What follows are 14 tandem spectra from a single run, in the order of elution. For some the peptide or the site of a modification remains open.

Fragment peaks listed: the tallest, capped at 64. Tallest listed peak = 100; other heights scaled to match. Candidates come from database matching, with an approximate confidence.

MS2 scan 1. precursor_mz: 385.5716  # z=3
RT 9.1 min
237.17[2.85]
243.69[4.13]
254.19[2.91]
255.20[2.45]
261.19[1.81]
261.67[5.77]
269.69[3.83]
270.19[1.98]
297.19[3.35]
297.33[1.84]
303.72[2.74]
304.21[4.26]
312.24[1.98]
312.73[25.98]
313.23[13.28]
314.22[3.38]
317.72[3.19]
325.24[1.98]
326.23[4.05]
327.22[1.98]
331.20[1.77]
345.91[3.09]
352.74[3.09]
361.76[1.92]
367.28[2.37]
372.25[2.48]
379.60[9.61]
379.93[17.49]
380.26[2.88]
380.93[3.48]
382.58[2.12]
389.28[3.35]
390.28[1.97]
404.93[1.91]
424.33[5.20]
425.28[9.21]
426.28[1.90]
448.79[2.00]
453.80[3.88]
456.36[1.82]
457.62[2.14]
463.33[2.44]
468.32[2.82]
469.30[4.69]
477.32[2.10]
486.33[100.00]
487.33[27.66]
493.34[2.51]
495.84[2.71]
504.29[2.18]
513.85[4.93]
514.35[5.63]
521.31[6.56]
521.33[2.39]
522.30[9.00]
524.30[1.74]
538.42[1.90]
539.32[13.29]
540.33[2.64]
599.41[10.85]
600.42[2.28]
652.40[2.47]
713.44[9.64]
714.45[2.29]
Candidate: no confident match

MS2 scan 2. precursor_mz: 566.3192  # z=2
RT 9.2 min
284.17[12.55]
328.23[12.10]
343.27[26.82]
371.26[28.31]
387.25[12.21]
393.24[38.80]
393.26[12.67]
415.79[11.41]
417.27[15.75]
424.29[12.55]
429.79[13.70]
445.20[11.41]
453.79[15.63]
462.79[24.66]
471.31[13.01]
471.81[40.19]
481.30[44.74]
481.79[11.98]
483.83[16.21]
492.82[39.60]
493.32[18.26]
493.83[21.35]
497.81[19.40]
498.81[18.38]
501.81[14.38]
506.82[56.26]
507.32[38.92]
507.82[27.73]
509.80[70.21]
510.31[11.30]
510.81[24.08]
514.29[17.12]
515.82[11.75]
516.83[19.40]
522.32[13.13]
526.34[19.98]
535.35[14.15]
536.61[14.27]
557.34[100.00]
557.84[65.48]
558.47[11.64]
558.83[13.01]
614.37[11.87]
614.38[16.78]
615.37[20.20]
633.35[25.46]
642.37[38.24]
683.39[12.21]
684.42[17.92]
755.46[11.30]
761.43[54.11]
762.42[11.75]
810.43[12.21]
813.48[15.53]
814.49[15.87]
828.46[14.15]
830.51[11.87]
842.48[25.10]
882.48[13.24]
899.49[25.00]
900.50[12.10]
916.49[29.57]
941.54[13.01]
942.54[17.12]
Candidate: unassigned

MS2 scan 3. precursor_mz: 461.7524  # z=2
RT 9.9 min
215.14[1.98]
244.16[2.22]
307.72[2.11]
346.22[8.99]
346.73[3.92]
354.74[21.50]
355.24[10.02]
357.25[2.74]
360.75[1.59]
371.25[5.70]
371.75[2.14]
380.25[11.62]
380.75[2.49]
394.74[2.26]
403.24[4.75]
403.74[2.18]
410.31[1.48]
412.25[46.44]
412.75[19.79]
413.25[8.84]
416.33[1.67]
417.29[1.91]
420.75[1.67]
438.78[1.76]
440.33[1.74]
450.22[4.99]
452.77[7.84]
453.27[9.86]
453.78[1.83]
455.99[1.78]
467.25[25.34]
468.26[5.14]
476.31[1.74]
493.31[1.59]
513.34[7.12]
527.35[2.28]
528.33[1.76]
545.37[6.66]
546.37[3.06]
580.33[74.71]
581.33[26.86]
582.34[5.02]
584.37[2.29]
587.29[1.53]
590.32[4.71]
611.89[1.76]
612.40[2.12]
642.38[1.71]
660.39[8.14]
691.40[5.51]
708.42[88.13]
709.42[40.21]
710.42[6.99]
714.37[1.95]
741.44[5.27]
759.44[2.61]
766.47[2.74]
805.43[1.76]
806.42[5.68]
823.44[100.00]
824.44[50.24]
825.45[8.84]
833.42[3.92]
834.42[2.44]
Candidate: VDKIREY
Confidence: strong, 95%
Peak identities:
354.74  y5++
412.25  y6++
450.22  y3-NH3
452.77  p-H2O++
467.25  y3
468.26  y3 isotope
580.33  y4
581.33  y4 isotope
584.37  a5
612.40  b5
691.40  y5-NH3
708.42  y5
709.42  y5 isotope
741.44  b6
806.42  y6-NH3
823.44  y6
824.44  y6 isotope

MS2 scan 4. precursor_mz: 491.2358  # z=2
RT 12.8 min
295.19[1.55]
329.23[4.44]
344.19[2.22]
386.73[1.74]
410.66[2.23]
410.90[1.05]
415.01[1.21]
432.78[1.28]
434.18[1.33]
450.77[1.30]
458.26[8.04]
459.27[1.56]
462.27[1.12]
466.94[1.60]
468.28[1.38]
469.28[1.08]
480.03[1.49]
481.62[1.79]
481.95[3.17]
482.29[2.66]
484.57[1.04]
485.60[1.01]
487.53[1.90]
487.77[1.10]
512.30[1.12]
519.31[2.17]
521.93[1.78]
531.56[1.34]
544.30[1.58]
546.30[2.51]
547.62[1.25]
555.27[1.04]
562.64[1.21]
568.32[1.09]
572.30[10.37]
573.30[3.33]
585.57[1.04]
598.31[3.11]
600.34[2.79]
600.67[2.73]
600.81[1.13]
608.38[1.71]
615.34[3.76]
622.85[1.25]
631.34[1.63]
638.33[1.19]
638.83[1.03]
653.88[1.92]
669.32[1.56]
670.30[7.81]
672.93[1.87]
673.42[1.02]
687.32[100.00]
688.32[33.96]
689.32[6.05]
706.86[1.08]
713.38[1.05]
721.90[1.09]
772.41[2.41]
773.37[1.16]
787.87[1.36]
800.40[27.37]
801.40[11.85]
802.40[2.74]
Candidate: RATENDIY
Confidence: strong, 95%
Peak identities:
329.23  b3
344.19  b6++
458.26  b4
459.27  b4 isotope
482.29  p-H2O++
572.30  b5
573.30  b5 isotope
670.30  b6-NH3
687.32  b6
688.32  b6 isotope
772.41  a7
800.40  b7
801.40  b7 isotope

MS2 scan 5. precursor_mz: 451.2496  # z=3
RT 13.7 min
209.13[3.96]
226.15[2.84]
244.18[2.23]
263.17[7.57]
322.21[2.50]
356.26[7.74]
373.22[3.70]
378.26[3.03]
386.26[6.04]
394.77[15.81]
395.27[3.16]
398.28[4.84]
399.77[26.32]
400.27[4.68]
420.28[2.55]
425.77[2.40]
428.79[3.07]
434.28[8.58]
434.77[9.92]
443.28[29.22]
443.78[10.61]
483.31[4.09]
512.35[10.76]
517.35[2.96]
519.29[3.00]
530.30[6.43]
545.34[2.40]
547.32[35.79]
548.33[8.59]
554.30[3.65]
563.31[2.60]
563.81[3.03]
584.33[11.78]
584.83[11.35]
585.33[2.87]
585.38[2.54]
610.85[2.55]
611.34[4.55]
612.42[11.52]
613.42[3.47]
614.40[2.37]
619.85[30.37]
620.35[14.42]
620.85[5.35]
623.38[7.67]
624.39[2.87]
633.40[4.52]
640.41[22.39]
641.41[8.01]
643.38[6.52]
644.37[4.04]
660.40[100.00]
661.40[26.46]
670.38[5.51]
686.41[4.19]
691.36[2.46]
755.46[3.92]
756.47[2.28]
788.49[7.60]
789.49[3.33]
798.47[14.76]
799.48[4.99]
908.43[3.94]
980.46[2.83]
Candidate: no confident match

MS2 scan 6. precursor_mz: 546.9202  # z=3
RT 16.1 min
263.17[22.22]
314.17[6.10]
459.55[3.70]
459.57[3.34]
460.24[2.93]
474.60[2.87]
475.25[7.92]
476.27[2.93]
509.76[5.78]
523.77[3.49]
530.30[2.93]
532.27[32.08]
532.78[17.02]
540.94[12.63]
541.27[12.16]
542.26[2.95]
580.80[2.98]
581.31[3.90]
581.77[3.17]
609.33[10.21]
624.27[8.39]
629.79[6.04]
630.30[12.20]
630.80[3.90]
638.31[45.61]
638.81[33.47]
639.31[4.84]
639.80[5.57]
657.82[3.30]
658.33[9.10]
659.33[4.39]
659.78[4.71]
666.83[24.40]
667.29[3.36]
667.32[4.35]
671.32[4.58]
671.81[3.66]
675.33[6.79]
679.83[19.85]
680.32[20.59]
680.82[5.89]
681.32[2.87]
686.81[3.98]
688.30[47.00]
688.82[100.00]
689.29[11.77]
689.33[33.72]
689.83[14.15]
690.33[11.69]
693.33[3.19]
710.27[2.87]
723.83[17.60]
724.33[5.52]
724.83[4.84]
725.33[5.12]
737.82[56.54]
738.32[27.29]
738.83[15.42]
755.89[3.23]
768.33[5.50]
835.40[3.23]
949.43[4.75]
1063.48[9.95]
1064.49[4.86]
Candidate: VHRDTPENNPDTPF
Confidence: very strong, 99%
Peak identities:
263.17  y2
475.25  b8++
532.27  b9++
540.94  p-H2O+++
580.80  b10++
609.33  b5
638.31  b11++
679.83  b12-H2O++
688.82  b12++
690.33  y6
737.82  b13++
835.40  b7
949.43  b8
1063.48  b9
1064.49  b9 isotope

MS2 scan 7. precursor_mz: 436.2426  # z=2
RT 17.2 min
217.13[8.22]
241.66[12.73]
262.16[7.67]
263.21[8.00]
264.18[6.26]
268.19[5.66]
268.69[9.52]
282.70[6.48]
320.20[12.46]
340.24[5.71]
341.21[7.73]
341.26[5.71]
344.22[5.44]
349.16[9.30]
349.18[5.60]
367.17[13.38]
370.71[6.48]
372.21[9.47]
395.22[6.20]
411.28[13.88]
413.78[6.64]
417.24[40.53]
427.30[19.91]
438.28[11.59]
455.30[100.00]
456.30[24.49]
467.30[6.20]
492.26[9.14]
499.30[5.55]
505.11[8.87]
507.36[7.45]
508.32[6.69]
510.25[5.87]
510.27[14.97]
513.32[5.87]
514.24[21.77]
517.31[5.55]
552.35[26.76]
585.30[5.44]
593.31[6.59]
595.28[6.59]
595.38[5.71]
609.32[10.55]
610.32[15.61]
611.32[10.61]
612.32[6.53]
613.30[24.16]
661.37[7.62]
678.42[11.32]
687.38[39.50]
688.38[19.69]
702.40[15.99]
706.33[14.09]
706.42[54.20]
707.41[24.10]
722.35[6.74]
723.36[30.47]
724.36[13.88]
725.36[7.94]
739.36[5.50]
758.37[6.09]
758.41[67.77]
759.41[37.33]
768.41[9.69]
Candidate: IARNPPGF
Confidence: strong, 95%
Peak identities:
320.20  y3
341.21  b3
344.22  y6++
417.24  y4
438.28  b4-NH3
455.30  b4
456.30  b4 isotope
514.24  y5-NH3
552.35  b5
678.42  a7
687.38  y6
706.42  b7
707.41  b7 isotope
758.41  y7
759.41  y7 isotope

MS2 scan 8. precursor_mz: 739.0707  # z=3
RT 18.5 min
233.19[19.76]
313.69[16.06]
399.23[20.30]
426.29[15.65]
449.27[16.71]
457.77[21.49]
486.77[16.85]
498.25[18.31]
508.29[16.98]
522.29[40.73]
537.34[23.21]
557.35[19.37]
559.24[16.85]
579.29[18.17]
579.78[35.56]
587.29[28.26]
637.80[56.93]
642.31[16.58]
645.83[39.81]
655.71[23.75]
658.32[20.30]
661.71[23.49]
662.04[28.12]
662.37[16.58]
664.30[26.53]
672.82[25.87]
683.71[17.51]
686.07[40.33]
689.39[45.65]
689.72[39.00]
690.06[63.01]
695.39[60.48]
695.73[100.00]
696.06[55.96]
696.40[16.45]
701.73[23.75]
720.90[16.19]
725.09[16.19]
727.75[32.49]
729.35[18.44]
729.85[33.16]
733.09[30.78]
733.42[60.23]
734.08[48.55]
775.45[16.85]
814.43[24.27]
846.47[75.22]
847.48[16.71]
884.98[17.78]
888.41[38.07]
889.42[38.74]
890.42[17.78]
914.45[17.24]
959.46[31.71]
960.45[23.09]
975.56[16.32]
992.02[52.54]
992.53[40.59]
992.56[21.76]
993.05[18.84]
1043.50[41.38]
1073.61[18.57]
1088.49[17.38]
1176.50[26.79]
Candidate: TGRIQEAGTEVVKAKAGAGSATL
Confidence: strong, 90%
Peak identities:
233.19  y2
457.77  b9++
522.29  b10++
537.34  y12++
587.29  y13++
695.73  b22+++
720.90  b14++
733.42  p-H2O+++
775.45  y9
846.47  y10
847.48  y10 isotope
884.98  b18++
914.45  b9
992.02  b21++
1043.50  b10
1073.61  y12

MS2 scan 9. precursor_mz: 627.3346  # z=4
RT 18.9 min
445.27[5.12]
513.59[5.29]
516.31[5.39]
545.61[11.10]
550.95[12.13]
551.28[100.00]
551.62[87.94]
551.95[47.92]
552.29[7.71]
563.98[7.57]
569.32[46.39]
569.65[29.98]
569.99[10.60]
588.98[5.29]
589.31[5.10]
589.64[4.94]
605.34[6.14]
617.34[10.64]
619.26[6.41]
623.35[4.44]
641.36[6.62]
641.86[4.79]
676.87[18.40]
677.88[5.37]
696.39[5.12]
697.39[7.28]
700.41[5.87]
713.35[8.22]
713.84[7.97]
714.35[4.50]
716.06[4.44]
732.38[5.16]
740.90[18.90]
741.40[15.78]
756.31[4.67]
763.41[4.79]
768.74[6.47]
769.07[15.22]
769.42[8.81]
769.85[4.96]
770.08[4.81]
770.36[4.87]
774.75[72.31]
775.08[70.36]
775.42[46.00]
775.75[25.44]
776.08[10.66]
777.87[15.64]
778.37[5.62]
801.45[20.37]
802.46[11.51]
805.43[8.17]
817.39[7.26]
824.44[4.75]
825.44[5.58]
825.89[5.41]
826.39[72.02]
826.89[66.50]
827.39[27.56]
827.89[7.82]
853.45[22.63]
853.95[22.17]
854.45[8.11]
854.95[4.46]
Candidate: AIGTGKTATPQQAQEVHEKLRGW
Confidence: strong, 90%
Peak identities:
676.87  y11++
700.41  b8
740.90  y12++
774.75  y21+++
801.45  b9
802.46  b9 isotope
853.45  y14++

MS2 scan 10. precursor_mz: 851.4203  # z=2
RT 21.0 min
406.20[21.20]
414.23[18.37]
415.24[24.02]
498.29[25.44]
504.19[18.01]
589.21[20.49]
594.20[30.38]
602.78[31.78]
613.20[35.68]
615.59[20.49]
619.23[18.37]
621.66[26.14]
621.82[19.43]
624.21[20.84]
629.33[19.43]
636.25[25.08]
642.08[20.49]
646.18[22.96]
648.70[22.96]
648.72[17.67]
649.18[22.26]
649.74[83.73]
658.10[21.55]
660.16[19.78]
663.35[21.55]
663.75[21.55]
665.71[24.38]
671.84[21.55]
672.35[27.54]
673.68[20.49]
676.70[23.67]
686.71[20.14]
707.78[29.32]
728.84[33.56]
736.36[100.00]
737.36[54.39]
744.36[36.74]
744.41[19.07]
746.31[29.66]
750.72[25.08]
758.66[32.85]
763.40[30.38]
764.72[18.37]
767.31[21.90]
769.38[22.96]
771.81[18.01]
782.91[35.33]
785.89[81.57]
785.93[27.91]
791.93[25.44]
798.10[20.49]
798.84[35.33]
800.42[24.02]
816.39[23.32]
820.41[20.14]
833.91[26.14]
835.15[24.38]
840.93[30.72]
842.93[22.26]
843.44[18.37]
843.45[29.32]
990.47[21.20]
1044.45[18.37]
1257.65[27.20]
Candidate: no confident match

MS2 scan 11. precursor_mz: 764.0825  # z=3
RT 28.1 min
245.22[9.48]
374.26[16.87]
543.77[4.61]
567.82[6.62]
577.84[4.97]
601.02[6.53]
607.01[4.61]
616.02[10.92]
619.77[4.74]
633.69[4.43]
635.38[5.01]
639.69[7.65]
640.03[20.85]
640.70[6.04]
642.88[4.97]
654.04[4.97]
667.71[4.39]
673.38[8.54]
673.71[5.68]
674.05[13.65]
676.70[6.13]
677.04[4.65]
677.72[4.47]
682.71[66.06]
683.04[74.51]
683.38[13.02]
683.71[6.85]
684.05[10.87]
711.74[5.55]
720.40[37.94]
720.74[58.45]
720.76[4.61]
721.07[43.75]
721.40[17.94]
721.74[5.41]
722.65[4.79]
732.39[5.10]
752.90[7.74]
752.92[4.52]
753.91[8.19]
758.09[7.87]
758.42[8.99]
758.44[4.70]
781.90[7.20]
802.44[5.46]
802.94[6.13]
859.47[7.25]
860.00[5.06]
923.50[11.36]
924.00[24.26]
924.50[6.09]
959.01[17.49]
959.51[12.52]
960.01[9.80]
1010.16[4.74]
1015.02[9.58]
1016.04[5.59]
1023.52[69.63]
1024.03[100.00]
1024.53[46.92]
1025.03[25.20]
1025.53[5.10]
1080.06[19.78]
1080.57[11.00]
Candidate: IERVHELEQQNKVLEAELL
Confidence: very strong, 99%
Peak identities:
245.22  y2
374.26  y3
567.82  b9++
616.02  b15+++
635.38  b5
640.03  b16+++
642.88  y11++
683.04  b17+++
720.74  b18+++
752.90  b12++
758.42  p-H2O+++
802.44  b13++
923.50  b15++
959.01  b16++
1015.02  b17-NH3++ or b17-H2O++
1024.03  b17++
1080.06  b18++ or y18-H2O++

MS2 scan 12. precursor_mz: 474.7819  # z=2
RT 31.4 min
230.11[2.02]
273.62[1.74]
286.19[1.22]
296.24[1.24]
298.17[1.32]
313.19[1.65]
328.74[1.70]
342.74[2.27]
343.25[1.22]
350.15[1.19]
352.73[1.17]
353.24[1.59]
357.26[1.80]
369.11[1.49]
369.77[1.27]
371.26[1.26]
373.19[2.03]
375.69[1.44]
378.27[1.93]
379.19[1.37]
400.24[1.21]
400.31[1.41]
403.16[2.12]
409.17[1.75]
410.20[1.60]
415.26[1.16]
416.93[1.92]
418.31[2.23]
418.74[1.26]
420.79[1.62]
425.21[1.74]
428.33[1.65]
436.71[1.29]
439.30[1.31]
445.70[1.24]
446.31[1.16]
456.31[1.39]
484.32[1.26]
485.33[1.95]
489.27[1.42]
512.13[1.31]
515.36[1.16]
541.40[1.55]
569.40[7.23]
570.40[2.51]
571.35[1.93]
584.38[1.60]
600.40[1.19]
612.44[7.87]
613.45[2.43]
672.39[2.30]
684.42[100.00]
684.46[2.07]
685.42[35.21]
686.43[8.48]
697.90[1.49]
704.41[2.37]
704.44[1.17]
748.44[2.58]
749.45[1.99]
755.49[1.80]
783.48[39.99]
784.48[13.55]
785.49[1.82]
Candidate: unknown

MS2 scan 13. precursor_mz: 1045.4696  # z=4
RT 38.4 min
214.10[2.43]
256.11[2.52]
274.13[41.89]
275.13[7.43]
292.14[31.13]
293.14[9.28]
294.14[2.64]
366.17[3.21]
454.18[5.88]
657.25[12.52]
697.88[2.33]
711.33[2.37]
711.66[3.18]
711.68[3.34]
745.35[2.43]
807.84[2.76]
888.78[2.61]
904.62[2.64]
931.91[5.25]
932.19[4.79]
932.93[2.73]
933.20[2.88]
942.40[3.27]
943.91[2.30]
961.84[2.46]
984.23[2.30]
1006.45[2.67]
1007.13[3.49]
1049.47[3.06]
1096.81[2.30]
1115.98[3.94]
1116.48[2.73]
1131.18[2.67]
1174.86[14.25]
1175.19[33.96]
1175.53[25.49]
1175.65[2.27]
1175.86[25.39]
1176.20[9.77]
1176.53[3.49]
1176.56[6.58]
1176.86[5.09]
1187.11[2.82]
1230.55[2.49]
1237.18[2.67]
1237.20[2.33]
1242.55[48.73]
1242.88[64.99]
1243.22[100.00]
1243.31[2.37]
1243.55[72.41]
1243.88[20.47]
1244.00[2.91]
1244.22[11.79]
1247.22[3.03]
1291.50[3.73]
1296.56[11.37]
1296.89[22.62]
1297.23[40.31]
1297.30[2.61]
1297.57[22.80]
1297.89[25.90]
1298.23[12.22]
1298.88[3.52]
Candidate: unassigned

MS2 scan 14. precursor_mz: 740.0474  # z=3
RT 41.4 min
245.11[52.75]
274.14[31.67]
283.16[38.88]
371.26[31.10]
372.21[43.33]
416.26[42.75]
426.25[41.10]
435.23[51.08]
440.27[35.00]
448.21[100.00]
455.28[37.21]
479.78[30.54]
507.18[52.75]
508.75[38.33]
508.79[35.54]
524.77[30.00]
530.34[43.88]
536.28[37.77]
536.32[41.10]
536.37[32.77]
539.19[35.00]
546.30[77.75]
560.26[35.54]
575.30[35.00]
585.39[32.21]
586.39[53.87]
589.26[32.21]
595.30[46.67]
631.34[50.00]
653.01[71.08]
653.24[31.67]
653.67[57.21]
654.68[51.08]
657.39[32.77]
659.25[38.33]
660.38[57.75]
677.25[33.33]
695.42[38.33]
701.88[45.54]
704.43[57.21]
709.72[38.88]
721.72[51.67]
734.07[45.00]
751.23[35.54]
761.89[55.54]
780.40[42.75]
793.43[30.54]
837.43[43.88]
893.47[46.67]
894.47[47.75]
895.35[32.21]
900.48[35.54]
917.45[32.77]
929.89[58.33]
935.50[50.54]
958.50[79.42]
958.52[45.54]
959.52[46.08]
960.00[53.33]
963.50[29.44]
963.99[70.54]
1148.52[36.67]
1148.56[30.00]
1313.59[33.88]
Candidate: GSC(+57.02)KLIEEVMIGEDKLIHF
Confidence: very strong, 98%
Peak identities:
416.26  y3
508.75  b9++
536.32  y9++
546.30  b5
657.39  y5
659.25  b12++ or b6
734.07  p-H2O+++
780.40  y13++
837.43  y14++
893.47  y15++
917.45  b8
958.50  y8

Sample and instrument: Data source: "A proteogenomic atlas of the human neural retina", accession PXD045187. Species of origin: Homo sapiens. The sample: material: neural retina; clinical group: healthy (no visual impairment). Protein cleavage by chymotrypsin. Data were collected on timsTOF Pro 2. The fragment scans are low resolution (about ±0.5 m/z).